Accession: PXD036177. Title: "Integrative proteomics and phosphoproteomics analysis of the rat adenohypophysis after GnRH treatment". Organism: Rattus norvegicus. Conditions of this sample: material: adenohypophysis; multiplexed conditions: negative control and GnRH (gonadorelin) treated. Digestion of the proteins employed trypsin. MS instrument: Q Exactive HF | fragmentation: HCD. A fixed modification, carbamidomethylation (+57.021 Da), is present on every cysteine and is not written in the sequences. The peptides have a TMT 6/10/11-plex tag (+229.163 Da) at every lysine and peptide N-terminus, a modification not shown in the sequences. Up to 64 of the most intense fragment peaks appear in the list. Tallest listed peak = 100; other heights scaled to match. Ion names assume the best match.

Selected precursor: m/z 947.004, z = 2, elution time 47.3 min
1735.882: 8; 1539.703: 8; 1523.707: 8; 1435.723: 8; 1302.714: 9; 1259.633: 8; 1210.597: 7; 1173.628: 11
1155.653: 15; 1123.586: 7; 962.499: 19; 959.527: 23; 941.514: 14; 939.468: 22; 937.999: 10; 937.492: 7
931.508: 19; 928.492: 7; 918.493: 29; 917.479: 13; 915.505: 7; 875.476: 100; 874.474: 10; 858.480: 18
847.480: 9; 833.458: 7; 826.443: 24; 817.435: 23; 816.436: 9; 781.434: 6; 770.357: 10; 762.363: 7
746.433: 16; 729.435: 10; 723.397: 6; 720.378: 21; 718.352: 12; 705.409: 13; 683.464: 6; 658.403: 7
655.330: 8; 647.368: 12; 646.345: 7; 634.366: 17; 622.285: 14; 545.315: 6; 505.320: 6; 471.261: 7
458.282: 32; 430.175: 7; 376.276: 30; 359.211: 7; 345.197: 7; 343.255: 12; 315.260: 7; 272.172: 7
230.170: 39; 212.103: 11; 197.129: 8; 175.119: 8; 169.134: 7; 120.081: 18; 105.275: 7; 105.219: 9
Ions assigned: y1 175.12; y2 272.17; y6 634.37; y7 705.41; y9 931.51; y11 1173.63; y13 1435.72; b1 343.26; b2 458.28; b4 720.38; b5 833.46; b6 962.50; b9 1259.63; y8-H2O 816.44; a1 315.26; parent-H2O(2+) 938.00; F immonium 120.08; tag ion 230.17
Best candidate: LDFDLEPEAPPAPPR
Posterior probability: 0.99
Backbone bonds with an ion: 9 of 14; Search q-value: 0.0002; Source protein: Serine/threonine-protein kinase N2 (Pkn2, O08874); Residues: 567-581; Protein's organism: Rattus norvegicus; Measured neutral mass: 1891.993 Da